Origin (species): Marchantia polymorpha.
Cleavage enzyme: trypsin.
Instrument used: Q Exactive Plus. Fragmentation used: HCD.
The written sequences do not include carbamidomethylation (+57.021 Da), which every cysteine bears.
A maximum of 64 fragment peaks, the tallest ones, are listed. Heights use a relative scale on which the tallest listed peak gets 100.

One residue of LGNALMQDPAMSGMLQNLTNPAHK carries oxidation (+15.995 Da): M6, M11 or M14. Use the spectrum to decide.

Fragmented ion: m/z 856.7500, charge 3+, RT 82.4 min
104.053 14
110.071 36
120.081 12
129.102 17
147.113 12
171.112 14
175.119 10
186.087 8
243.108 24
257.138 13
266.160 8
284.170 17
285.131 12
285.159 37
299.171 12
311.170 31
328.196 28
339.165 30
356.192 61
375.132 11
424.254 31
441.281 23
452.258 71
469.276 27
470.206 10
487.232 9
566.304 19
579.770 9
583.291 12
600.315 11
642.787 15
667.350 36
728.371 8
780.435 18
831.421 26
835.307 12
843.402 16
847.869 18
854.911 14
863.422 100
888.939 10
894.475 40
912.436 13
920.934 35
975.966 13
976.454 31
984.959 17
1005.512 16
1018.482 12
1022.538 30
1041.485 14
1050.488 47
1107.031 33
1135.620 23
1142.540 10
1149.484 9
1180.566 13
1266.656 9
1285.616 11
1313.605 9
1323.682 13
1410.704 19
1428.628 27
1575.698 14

The location is M11: LGNALMQDPAM(+15.99)SGMLQNLTNPAHK. Fits M11, not M14: y11 at 1266.656, y12 at 1323.682 and y13 at 1410.704. y16²⁺ at 863.422, y17²⁺ at 920.934 and y18²⁺ at 984.959 can be matched with the modification on M11, but not with it on M6.

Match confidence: 99%
Identified fragments: 147.113 y1 | 284.170 y2 | 452.258 y4 | 566.304 y5 | 667.350 y6 | 780.435 y7 | 894.475 y8 | 1022.538 y9 | 1135.620 y10 | 1266.656 y11 | 1323.682 y12 | 1410.704 y13 | 863.422 y16²⁺ | 920.934 y17²⁺ | 984.959 y18²⁺ | 1050.488 y19²⁺ | 1107.031 y20²⁺ | 1142.540 y21²⁺ | 171.112 b2 | 285.159 b3 | 356.192 b4 | 469.276 b5 | 600.315 b6 | 728.371 b7 | 843.402 b8 | 129.102 y1-H2O | 266.160 y2-H2O | 1005.512 y9-NH3 | 831.421 y16-CH4SO²⁺ | 854.911 y16-NH3²⁺ | 888.939 y17-CH4SO²⁺ | 975.966 y18-H2O²⁺ | 976.454 y18-NH3²⁺ | 1018.482 y19-CH4SO²⁺ | 1041.485 y19-H2O²⁺ | 339.165 b4-NH3 | 583.291 b6-NH3 | 328.196 a4 | 441.281 a5 | 186.087 internal NA | 243.108 internal QN | 299.171 internal NAL | 375.132 internal MQD | 487.232 internal MLQN | 104.053 imm M | 110.071 imm H